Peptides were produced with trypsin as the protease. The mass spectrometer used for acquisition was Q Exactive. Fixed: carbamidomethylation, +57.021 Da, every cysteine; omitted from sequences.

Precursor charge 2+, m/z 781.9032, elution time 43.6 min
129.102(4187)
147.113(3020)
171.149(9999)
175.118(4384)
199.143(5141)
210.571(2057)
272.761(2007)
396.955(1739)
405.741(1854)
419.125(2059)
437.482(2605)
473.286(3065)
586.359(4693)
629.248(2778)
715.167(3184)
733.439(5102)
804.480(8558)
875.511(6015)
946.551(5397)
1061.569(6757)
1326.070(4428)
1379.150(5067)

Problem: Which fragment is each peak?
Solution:
- 171.149: a2
- 175.118: y1
- 199.143: b2
- 419.125: internal-DGMD
- 473.286: y4
- 586.359: y5
- 733.439: y6
- 804.480: y7
- 875.511: y8
- 946.551: y9
- 1061.569: y10

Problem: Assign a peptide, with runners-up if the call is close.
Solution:
1. VVDGMDAAAFIQAVR (prob. 99%)